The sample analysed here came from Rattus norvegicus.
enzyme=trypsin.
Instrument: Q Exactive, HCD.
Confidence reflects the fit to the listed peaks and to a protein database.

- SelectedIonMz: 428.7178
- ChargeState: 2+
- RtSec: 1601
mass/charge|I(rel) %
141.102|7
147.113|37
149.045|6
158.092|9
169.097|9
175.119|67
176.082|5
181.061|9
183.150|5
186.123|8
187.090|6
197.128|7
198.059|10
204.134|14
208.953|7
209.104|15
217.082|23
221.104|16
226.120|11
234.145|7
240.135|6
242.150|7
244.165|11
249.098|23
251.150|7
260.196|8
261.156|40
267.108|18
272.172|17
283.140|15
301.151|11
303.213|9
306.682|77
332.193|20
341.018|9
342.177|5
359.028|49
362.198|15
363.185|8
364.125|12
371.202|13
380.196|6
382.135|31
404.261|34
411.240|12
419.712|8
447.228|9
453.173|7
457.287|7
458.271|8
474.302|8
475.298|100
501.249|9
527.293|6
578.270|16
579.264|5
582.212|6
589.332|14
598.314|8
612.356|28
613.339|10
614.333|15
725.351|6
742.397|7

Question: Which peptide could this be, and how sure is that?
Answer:
1. DEHATKR (prob. 99%)

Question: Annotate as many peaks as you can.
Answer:
158.092  y1-NH3
175.119  y1
209.104  int(HA)
217.082  a2
249.098  int(EH-H2O)
267.108  int(EH)
303.213  y2
306.682  y5 2+
362.198  y6-H2O 2+
364.125  b3-H2O
371.202  y6 2+
382.135  b3
404.261  y3
419.712  parent-H2O 2+
453.173  b4
457.287  y4-H2O
458.271  y4-NH3
475.298  y4
612.356  y5

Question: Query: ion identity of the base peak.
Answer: The peak at m/z 475.298 is assigned to y4, which represents the last 4 residues (ATKR), charge 1+.